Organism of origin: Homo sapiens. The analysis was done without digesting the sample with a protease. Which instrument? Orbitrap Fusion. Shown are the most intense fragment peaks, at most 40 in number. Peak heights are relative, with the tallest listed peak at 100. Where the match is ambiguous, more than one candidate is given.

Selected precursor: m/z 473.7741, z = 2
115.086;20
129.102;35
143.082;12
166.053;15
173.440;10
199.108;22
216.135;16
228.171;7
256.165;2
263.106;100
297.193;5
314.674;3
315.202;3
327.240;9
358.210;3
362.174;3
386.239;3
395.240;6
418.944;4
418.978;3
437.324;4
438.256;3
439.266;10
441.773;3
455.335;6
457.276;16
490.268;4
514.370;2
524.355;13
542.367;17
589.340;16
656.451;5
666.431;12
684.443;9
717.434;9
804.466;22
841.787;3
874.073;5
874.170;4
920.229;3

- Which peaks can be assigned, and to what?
  115.09 is a2 | 143.08 is b2 | 166.05 is y1 | 199.11 is y2-CH4SO | 216.14 is int(SK) | 228.17 is int(KV) | 263.11 is y2 | 297.19 is int(SKV-H2O) | 315.20 is int(SKV) | 327.24 is int(VKV) | 358.21 is b4 | 362.17 is y3 | 386.24 is int(ASKV) | 438.26 is y8²⁺ | 439.27 is b5-H2O | 441.77 is p-CH4SO²⁺ | 455.34 is int(KVKV) | 457.28 is b5 | 490.27 is y4 | 589.34 is y5 | 656.45 is a7 | 666.43 is b7-H2O | 684.44 is b7 | 717.43 is y6 | 804.47 is y7

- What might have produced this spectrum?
  AASKVKVPM(ox)
Match confidence: very strong

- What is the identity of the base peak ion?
  The peak at m/z 263.106 is y2: the last 2 residues (PM), charge 1+.